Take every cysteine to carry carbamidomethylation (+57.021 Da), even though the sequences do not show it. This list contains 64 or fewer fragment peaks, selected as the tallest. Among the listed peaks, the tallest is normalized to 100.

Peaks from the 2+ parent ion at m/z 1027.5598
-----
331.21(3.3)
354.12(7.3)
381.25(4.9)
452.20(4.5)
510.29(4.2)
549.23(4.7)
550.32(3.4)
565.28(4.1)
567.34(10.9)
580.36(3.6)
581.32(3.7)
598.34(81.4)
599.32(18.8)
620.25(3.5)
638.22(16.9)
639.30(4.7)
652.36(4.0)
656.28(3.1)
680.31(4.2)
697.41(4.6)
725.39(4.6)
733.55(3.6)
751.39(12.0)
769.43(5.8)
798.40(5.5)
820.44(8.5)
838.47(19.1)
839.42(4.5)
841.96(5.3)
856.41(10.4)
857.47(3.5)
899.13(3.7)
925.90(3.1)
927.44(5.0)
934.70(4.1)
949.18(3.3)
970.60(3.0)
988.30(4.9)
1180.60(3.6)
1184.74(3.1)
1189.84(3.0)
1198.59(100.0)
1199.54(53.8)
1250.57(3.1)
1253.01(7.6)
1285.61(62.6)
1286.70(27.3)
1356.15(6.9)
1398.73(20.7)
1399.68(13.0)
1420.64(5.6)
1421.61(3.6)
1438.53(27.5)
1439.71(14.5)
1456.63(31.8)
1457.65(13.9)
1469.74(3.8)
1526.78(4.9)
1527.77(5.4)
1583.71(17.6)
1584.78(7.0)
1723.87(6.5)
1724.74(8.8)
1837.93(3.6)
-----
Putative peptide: SVAGGVGGALSPSSETVPGILAK, 0.99
Modifications: none
Chemical formula: C89H152N24O31
Monoisotopic mass: 2053.1055 Da
Precursor mass error: -0.2 ppm
Organism: Trypanosoma cruzi
Neutral mass: 2053.105 Da
Annotated peaks:
1198.59,y(12)
598.34,y(6)
1285.61,y(13)
1199.54,y(12) M+1
1456.63,b(17)
1438.53,b(17)-H2O
1286.70,y(13) M+1
1398.73,y(14)
838.47,b(11)-H2O
599.32,y(6) M+1
1583.71,y(17)
638.22,b(9)-H2O
1439.71,b(17)-H2O M+1
1457.65,b(17) M+1
1399.68,y(14) M+1
751.39,b(10)-H2O
567.34,b(8)-H2O
856.41,b(11)
354.12,b(5)-H2O
1584.78,y(17) M+1
1723.87,b(20)
769.43,b(10)
798.40,y(8)
1527.77,y(16) M+1
841.96,y(18) 2+
927.44,y(9)
1526.78,y(16)
639.30,b(9)-H2O M+1
697.41,y(7)
839.42,b(11)-H2O M+1
510.29,b(7)-H2O
680.31,y(7)-NH3
1469.74,y(15)
581.32,y(6)-NH3
899.13,y(20) 2+
580.36,y(6)-H2O
1180.60,y(12)-H2O
857.47,b(11) M+1
331.21,y(3)
656.28,b(9)

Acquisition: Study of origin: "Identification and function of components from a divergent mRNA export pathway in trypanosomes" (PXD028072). The sample was obtained from Trypanosoma cruzi Dm28c. Digestion enzyme: trypsin. Measurements were performed with LTQ Orbitrap XL ETD as the instrument. Fragments were measured at unit resolution, so match them within 0.5 m/z.